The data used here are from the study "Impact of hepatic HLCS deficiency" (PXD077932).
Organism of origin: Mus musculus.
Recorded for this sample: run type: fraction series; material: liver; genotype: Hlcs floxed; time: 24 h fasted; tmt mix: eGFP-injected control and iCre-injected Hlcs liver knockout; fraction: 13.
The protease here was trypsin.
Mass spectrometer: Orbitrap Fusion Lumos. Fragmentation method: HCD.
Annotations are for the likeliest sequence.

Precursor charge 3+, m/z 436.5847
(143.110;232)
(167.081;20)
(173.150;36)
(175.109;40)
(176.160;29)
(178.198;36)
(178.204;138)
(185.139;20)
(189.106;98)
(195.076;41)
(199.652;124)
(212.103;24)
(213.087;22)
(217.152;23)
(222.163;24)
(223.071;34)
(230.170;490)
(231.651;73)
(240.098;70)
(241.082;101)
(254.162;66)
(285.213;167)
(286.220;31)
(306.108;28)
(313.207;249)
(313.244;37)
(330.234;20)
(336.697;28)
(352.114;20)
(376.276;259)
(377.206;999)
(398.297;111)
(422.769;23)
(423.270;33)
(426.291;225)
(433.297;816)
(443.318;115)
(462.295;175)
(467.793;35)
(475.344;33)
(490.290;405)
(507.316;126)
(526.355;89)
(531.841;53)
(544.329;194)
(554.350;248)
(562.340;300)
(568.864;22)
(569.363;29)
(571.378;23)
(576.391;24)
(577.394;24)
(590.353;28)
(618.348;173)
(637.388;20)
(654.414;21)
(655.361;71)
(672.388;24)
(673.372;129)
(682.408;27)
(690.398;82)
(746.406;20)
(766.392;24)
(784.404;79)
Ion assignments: 376.276 [y1 +K[TMT6plex]], 433.297 [y2 +G], 217.152 [y2^2], 562.340 [y3 +E], 690.398 [y4 +Q], 377.206 [b1 +[TMT6plex]-M[Oxidation]], 490.290 [b2 +L], 618.348 [b3 +Q], 746.406 [b4 +Q], 544.329 [y3-18], 672.388 [y4-18], 673.372 [y4-17], 336.697 [y4-18^2], 426.291 [b2-64], 554.350 [b3-64], 682.408 [b4-64], 462.295 [a2], 590.353 [a3], 230.170 [cleaved tag]
Rank 1: [TMT6plex]-M[Oxidation]LQQEGK[TMT6plex]
Confidence: 99%
Alternatives: none found
Mods: a TMT 6/10/11-plex tag on the N-terminus, oxidation on M1 and a TMT 6/10/11-plex tag on K7; Elemental formula: C50[13C]8H100N12[15N]2O17S; Calculated mass: 1306.7321 Da; Precursor error: +0.2 ppm; Share of listed intensity explained: 63%; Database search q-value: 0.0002; Source protein: Pyrroline-5-carboxylate reductase 3 (Pycr3, Q9DCC4); Position in protein: 219-225; Protein's organism: Mus musculus; Measured neutral mass: 1306.732 Da